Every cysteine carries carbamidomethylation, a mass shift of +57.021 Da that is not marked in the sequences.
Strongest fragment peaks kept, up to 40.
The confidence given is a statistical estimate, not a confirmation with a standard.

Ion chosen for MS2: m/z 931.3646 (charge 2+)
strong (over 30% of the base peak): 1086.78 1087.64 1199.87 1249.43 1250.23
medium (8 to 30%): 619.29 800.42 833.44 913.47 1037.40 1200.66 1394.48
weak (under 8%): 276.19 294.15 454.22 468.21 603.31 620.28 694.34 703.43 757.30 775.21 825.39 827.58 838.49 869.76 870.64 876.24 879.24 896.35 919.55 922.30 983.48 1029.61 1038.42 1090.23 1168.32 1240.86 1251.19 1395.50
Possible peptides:
1. [-17.0265]-QELNPEMGTDNDSENW (0.90)
PTMs: cyclisation to pyroglutamate on the N-terminus
Error: +2.0 ppm
Explained intensity: 11%
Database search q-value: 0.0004
From protein: L-lactate dehydrogenase B chain (LDHB, P07195)
Location: 213-228
Protein's organism: Homo sapiens
Precursor neutral mass: 1860.715 Da
Order not shown by the fragments: Q1-N4, P5-E6, G8-T9, D10-W16
Peak assignments: 468.21 [b4], 694.34 [b6], 825.39 [b7], 879.24 [y7], 922.30 [p-H2O^2+], 983.48 [b9], 1037.40 [y9], 1038.42 [y9 13C], 1168.32 [y10], 1394.48 [y12], 1395.50 [y12 13C]

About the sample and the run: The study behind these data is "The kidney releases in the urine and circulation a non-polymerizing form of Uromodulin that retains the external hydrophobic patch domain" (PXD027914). Species: Homo sapiens. Sample details: method: Orbitrap Fusion Lumos, chymotrypsin digest, CID. The proteins had been digested by chymotrypsin. The fragments were produced by CID. MS2 resolution: low (0.5 m/z tolerance).